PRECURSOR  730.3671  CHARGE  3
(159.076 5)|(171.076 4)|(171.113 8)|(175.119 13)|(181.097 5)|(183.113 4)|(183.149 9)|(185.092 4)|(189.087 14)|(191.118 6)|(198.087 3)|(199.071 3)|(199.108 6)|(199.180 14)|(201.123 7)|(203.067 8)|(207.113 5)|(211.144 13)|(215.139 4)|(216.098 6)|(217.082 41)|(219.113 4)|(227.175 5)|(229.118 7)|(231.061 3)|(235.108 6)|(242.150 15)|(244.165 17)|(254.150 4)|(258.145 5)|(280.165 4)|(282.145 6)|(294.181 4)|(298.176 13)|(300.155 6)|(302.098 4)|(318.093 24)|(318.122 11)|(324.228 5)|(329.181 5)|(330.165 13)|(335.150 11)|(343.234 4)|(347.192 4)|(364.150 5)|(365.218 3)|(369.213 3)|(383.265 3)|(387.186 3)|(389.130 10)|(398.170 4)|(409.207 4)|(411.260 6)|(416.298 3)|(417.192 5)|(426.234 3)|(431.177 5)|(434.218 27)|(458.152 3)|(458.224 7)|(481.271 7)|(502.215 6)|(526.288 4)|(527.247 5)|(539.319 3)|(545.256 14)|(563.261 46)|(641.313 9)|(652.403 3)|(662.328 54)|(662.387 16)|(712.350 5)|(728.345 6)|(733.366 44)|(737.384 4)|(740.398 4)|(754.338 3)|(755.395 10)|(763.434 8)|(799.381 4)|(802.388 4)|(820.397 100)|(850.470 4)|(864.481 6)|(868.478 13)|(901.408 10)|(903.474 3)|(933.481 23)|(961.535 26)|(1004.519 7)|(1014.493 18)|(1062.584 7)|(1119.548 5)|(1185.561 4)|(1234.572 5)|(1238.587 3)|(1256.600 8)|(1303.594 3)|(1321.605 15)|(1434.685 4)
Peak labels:
175.12,y1
335.15,y2
434.22,y3
563.26,y4
662.33,y5
733.37,y6
820.40,y7
933.48,y8
1004.52,y9
1119.55,y10
1234.57,y11
1321.61,y12
1434.69,y13
217.08,b2
330.17,b3
458.22,b4
545.26,b5
755.40,b7
868.48,b8
1185.56,b11
1256.60,b12
318.12,y2-NH3
417.19,y3-NH3
802.39,y7-H2O
1303.59,y12-H2O
199.07,b2-H2O
527.25,b5-H2O
737.38,b7-H2O
850.47,b8-H2O
1238.59,b12-H2O
189.09,a2
159.08,SA internal
171.11,AV internal
183.11,IS-H2O internal
183.15,PL-CO internal
185.09,SP internal
198.09,QS-H2O internal
199.18,LI-CO internal
201.12,IS internal
203.07,SD internal
211.14,PL internal
216.10,QS internal
227.18,LI internal
229.12,VE internal
231.06,DD internal
242.15,IQ internal
258.15,SAV internal
280.17,SPL-H2O internal
298.18,SPL internal
300.16,DAL internal
302.10,DDA internal
318.09,SDD internal
324.23,PLI internal
329.18,IQS internal
387.19,DALS internal
389.13,SDDA internal
411.26,SPLI internal
426.23,IQSP internal
431.18,ISDD internal
526.29,PLISD internal
641.31,PLISDD internal
Interpretation: SEIQSPLISDDALSAVEVC(+57.02)R (confidence 99%)
Formula: C91H153N25O35S
Bond coverage: 17 of 19
Taxon: Acetivibrio thermocellus
Neutral mass: 2188.079 Da
Order not fixed by the main ion series: S1-E2, P6-L7

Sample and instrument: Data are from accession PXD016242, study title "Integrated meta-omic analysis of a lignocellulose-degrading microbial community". Conditions of this sample: organism: SEM1b microbial consortium (Ruminiclostridium thermocellum, Coprothermobacter proteolyticus, Methanothermobacter thermautotrophicus and others); material: cells from culture; medium: spruce cellulose medium; time: 23 h. Protein digestion was performed with trypsin. These are HCD spectra acquired on Q Exactive.